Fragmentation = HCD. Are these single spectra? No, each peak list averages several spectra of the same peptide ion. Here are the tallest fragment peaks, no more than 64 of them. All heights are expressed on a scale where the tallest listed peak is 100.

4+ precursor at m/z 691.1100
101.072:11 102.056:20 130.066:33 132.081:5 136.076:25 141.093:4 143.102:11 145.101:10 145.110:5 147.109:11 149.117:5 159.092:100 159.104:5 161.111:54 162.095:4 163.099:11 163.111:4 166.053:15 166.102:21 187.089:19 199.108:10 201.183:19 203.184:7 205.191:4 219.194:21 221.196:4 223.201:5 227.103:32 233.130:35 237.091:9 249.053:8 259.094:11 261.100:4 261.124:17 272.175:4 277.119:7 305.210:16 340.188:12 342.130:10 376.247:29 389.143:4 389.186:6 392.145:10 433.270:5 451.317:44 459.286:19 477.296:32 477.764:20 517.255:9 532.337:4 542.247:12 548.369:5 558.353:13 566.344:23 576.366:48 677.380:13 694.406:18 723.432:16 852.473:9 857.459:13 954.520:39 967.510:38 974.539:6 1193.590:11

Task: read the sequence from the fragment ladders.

The neutral mass is 2760.411 Da for the 4+ precursor at m/z 691.1100.

For the y series, read from the C-terminus and start from water plus a proton (19.018):
y1 451.317: +432.299 = K(+304.21)
y2 566.344: +115.027 = D
y3 694.406: +128.062 = Q
y4 857.459: +163.053 = Y
y5 954.520: +97.061 = P
Delta (MH+ - last y): 1806.90 = an unresolved gap

b ions: N-terminus first, starting mass one proton (1.007):
b1 376.247: +375.240 = A with the terminal +304.21
b2 477.296: +101.049 = T
b3 576.366: +99.070 = V
b4 723.432: +147.066 = F
b5 852.473: +129.041 = E
b6 967.510: +115.037 = D
b8 1193.590: +226.080 = a gap (could be E + P, in either order)

b 1193.590 plus y 954.520 differs from the neutral mass plus two protons by 614.32 = an unresolved gap

Putting the steps together: (itraq8)-ATVFED<gap 226.080><gap 614.32>PYQDK(itraq8). This is not a full sequence.

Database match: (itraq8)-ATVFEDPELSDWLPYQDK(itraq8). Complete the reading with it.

PE weighs 226.095, for the gap of 226.080.
LSDWL weighs 614.306, for the gap of 614.32.
Its calculated mass is 2760.411 Da, and the precursor gives 2760.411.

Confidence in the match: 0.99
Peak assignments: [(101.072, "immonium Q"), (102.056, "immonium E"), (136.076, "immonium Y"), (159.092, "immonium W"), (199.108, "int. PE-CO"), (227.103, "int. PE"), (233.130, "int. PY-CO"), (261.124, "int. PY"), (277.119, "int. FE"), (305.210, "cleaved tag"), (340.188, "int. PEL"), (342.130, "int. EDP"), (376.247, "b1+"), (389.143, "int. SDW"), (389.186, "int. PYQ"), (392.145, "int. FED"), (451.317, "y1+"), (459.286, "b2-H2O+"), (477.296, "b2+"), (477.764, "y5++"), (542.247, "int. PELSD"), (548.369, "a3+"), (558.353, "b3-H2O+"), (566.344, "y2+"), (576.366, "b3+"), (677.380, "y3-NH3+"), (694.406, "y3+"), (723.432, "b4+"), (852.473, "b5+"), (857.459, "y4+"), (954.520, "y5+"), (967.510, "b6+"), (1193.590, "b8+")]